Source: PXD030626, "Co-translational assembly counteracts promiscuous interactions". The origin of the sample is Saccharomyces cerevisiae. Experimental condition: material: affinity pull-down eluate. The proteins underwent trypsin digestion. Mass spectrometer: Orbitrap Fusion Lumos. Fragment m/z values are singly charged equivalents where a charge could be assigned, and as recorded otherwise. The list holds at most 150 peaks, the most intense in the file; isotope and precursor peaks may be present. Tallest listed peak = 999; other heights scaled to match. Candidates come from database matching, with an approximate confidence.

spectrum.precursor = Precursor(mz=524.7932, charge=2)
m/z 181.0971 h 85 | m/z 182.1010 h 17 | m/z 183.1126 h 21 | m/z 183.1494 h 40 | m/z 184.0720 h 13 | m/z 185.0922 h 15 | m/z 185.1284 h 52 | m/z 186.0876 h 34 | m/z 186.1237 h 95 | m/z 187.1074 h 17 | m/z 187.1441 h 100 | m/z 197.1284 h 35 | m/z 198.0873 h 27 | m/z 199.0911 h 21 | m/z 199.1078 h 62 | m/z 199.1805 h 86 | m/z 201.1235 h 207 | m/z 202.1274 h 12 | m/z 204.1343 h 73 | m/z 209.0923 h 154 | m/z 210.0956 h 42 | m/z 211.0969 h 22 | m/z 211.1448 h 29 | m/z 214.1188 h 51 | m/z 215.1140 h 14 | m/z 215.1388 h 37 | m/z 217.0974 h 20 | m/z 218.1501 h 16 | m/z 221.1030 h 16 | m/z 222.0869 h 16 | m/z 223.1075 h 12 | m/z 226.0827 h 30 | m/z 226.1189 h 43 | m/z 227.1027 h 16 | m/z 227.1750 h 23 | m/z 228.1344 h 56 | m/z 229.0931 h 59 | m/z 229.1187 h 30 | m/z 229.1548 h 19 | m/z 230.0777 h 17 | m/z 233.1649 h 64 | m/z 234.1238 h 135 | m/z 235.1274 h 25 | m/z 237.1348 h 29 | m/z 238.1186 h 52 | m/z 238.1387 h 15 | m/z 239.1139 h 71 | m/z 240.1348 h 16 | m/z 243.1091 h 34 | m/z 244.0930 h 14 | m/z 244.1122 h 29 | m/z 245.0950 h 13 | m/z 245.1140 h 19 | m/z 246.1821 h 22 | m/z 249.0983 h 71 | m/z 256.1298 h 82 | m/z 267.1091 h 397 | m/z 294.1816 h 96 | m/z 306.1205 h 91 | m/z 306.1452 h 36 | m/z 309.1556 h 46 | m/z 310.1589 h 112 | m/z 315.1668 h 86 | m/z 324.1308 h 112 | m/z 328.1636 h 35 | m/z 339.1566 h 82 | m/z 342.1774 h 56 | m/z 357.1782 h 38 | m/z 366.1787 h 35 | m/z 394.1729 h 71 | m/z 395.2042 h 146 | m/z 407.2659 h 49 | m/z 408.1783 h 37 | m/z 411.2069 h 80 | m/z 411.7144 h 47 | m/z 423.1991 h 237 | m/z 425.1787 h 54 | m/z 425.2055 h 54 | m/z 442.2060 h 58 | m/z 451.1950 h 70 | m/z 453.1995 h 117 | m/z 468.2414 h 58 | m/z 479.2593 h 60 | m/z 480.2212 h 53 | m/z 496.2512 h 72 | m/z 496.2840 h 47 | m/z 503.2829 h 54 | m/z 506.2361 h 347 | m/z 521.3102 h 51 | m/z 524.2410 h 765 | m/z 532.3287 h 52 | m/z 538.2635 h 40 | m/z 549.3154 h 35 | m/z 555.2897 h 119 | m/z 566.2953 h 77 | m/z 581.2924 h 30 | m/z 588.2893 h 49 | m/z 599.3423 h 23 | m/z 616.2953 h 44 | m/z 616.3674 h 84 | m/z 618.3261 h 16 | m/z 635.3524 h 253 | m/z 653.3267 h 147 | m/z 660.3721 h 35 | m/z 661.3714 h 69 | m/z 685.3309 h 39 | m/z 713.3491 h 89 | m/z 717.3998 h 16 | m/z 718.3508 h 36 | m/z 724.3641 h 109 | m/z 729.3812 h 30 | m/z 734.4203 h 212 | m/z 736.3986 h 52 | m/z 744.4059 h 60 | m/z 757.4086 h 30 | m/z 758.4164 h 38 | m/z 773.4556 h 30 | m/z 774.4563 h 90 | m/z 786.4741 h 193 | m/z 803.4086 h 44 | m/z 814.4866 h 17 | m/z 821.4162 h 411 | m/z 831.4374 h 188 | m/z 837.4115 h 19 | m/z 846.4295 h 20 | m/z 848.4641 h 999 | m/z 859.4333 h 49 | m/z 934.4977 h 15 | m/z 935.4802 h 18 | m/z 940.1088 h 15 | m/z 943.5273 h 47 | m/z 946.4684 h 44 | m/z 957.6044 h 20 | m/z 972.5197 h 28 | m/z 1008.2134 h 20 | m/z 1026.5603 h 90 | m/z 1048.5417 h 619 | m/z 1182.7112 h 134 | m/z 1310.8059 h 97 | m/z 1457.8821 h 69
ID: SINVNNLFK
Probability: 0.99
Modifications: none
Chemical formula: C47H77N13O14
Share of listed intensity explained: 21%
Cleavages seen: 6 of 8
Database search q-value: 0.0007
Protein: tRNA (guanosine(18)-2'-O)-methyltransferase (TRM3, Q07527)
Species: Saccharomyces cerevisiae
Neutral mass: 1047.572 Da
Marked peaks: 183.1126 = b2-H2O+, 201.1235 = b2+, 202.1274 = b2+ iso1, 294.1816 = y2+, 315.1668 = b3+, 328.1636 = internal-NVN, 342.1774 = internal-NNL, 407.2659 = y3+, 442.2060 = internal-NVNN, 521.3102 = y4+, 618.3261 = y5-NH3+, 635.3524 = y5+, 717.3998 = y6-NH3+, 734.4203 = y6+, 831.4374 = y7-NH3+, 848.4641 = y7+